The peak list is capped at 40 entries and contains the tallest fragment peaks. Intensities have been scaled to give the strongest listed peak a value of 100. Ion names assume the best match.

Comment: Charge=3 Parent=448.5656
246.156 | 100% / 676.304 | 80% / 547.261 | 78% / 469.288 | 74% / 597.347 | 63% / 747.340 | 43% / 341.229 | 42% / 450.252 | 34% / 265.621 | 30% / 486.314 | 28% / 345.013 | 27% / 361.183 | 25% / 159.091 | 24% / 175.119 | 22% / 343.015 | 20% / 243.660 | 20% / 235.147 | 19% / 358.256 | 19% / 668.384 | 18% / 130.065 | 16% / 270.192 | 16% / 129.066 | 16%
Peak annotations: 175.12 -> y_1 | 246.16 -> y_2 | 361.18 -> y_3 | 547.26 -> y_4 | 676.30 -> y_5 | 747.34 -> y_6 | 270.19 -> b_2 | 341.23 -> b_3 | 469.29 -> b_4 | 235.15 -> b_4(2+) | 597.35 -> b_5 | 668.38 -> b_6 | 265.62 -> y_4-17(2+) | 159.09 -> imm. W
Potential peptides: {"RLAQQAEWDAR": 0.99}
Modified residues: none
Molecular formula: C57H90N20O18
Calculated monoisotopic mass: 1342.6742 Da
Explained intensity: 78%
Bond coverage: 9 of 10
Measured neutral mass: 1342.675 Da
Order not shown by the fragments: R1-L2

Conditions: Recorded for this sample: material: biological traces on historical clothing; extract: SDS-PAGE single band, trypsin digest. Enzyme used for proteolysis: trypsin. Mass spectrometer: Orbitrap Astral.